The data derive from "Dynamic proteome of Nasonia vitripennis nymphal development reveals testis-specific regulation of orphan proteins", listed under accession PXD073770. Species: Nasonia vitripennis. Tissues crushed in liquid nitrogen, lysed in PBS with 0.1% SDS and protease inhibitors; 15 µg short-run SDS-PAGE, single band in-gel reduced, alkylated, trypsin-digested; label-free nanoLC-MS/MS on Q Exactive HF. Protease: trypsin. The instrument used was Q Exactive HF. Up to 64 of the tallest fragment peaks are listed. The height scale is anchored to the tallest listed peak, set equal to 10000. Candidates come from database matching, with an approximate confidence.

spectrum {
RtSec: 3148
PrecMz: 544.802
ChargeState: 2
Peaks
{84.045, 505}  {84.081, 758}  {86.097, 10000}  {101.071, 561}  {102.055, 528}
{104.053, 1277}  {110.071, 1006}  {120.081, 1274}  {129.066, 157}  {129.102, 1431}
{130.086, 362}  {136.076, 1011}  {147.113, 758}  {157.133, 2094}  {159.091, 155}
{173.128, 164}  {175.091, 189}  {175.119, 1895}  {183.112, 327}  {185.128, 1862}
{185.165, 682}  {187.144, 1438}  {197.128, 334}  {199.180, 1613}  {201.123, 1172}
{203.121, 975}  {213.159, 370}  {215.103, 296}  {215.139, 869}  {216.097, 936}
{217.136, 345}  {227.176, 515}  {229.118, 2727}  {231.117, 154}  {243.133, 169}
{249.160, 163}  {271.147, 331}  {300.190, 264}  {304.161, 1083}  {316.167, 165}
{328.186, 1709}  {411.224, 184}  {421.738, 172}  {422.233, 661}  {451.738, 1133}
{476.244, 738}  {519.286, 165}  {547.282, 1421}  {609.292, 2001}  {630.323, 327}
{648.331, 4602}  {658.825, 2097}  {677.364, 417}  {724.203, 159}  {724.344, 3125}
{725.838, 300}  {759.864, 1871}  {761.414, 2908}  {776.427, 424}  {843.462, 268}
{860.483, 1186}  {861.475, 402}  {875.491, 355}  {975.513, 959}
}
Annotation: y1 = 175.119, y2 = 304.161, y4 = 476.244, y5 = 547.282, y6 = 648.331, y7 = 761.414, y8 = 860.483, y9 = 975.513, b2 = 229.118, b3 = 328.186, y6-H2O = 630.323, y8-NH3 = 843.462, y8-H2O++ = 421.738, y8-NH3++ = 422.233, a2 = 201.123, a3 = 300.190, VL-CO internal = 185.165, LT-CO internal = 187.144, LT-H2O internal = 197.128, VL internal = 213.159, DV internal = 215.103, LT internal = 215.139, E-H2O immonium = 84.045, L/I immonium = 86.097, E immonium = 102.055
Candidate sequences:
1. IDVLTAATER: 0.99
PTMs: none | Chemical formula: C46H81N13O17 | Theoretical neutral mass: 1087.5873 Da | Share of listed intensity explained: 54% | Bond coverage: 8 of 9 | Observed mass: 1087.589 Da | Residues the ladder does not order: A7-T8